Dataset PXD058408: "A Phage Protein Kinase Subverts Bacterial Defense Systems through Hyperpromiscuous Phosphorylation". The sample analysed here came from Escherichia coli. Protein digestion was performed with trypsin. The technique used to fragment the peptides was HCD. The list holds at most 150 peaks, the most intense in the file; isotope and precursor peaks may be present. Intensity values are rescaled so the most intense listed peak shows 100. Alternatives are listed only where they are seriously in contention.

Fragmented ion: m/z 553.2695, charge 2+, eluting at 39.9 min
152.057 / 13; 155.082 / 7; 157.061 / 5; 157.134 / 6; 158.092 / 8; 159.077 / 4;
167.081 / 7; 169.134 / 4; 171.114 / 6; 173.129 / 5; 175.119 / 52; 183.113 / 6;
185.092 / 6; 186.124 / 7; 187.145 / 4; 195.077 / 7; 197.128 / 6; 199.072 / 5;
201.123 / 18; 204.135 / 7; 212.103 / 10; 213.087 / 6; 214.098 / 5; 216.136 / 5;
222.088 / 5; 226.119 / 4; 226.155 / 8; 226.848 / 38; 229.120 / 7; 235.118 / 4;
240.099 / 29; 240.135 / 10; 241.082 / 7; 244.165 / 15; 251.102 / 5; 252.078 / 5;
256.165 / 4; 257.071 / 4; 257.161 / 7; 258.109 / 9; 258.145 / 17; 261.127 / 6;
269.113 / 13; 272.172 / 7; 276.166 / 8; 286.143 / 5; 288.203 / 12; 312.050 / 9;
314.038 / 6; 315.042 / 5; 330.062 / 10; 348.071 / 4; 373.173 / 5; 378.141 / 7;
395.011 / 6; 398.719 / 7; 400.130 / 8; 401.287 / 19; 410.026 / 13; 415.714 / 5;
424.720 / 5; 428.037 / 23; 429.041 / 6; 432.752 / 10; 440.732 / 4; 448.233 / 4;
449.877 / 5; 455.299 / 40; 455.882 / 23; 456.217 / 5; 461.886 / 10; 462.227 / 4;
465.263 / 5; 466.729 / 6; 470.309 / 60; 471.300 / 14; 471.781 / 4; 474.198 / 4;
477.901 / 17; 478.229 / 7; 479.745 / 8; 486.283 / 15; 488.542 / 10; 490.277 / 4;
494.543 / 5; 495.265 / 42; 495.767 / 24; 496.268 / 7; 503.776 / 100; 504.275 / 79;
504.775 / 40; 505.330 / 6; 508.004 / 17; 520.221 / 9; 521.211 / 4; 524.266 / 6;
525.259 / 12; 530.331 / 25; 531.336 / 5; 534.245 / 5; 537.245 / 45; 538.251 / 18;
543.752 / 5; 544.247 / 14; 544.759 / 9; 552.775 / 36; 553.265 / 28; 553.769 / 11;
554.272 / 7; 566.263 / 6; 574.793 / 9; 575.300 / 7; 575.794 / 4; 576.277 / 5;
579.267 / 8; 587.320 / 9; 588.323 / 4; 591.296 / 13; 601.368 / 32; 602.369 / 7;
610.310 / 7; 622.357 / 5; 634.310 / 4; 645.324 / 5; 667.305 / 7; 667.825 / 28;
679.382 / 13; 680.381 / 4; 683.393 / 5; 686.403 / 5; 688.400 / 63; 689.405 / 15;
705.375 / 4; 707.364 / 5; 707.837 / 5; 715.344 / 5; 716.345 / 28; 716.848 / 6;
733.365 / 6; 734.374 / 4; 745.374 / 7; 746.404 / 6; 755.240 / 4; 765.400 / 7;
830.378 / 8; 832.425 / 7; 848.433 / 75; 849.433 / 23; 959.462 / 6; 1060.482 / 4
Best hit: EQC(cam)SAELLR
How sure: 99%
PTMs: carbamidomethylation on C3; Backbone bonds with an ion: 7 of 8; Source protein: Iron-sulfur cluster carrier protein (mrp, P0AF08); Residues: 68-76; Species: Escherichia coli; Measured neutral mass: 1104.524 Da
Peak labels: {"158.092": "y1-NH3", "175.119": "y1", "240.099": "b2-H2O", "241.082": "b2-NH3", "258.109": "b2", "288.203": "y2", "400.130": "b3-H2O", "401.287": "y3", "415.714": "y7-H2O++", "424.720": "y7++", "479.745": "y8-H2O++", "530.331": "y4", "531.336": "y4 M+1", "544.759": "precursor-NH3++", "601.368": "y5", "602.369": "y5 M+1", "688.400": "y6", "689.405": "y6 M+1", "848.433": "y7", "849.433": "y7 M+1", "959.462": "y8-NH3"}